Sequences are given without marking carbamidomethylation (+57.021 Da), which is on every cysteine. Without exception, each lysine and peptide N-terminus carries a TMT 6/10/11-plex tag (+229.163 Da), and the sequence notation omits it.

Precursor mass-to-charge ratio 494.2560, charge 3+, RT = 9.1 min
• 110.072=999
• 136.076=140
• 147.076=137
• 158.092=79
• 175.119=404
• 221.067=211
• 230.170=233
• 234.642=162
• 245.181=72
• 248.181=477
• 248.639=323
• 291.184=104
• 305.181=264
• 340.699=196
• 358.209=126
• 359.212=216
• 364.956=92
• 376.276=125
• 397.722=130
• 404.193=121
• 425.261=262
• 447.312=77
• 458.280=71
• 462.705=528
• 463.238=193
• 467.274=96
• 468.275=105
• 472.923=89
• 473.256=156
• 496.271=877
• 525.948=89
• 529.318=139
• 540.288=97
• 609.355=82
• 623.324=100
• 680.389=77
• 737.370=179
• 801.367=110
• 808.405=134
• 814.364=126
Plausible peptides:
1) EHLANM[+15.9949]DHLR, 0.99
Precursor mass error: +0.4 ppm
Bonds covered: 8 of 9
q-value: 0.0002
Species: Oceanidesulfovibrio marinus
Observed mass: 1479.746 Da
Peak identities: 110.072 = immonium H; 158.092 = y1-NH3; 175.119 = y1; 230.170 = tag ion; 248.639 = b2²⁺; 305.181 = b3²⁺; 340.699 = b4²⁺; 359.212 = b1; 397.722 = b5²⁺; 425.261 = y3; 468.275 = a2; 472.923 = p-CH4SO³⁺; 496.271 = b2; 540.288 = y4; 609.355 = b3; 623.324 = y5-CH4SO; 680.389 = b4; 737.370 = y6-CH4SO; 801.367 = y6; 808.405 = y7-CH4SO

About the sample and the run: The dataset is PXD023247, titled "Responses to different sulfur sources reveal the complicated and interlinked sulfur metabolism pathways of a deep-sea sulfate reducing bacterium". The analysed material came from Oceanidesulfovibrio marinus. Peptides were produced with trypsin as the protease. Data were collected with HCD fragmentation on Q Exactive Plus.